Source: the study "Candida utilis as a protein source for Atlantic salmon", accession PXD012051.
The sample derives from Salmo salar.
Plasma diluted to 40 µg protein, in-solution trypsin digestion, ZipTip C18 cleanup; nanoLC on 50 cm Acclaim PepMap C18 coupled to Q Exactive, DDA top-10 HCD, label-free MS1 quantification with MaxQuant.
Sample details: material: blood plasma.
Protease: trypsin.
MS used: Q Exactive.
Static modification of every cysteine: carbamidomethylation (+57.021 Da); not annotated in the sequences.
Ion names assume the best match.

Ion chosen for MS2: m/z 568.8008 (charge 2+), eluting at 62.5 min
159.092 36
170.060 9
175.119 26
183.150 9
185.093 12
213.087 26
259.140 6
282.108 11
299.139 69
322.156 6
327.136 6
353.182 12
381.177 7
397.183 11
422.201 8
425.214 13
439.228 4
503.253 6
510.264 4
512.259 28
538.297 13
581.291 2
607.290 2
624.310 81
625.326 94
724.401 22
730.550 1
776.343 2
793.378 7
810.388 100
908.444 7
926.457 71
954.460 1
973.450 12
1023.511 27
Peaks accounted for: {"y(1) +R": 175.119, "y(3) +SY": 425.214, "y(4) +I": 538.297, "y(5) +S": 625.326, "y(6) +V": 724.401, "y(8) +DS": 926.457, "y(9) +P": 1023.511, "y(9)²⁺": 512.259, "y(8)-H2O": 908.444, "y(9)-H2O²⁺": 503.253, "b(6)-H2O": 581.291, "a(2)": 183.150, "internal-PD-CO": 185.093, "internal-PD": 213.087}
Leading candidate: LPDSVSISYR [very high, 99%]
Explained intensity: 47% | Order taken from the database: D3-S4, S8-Y9
Another precursor seems to contribute: YYWGGAYTR/2 at m/z 568.76, with b(2) 327.136, y(3) 439.228, y(4) 510.264, y(6) 624.310, y(7) 810.388, y(8) 973.450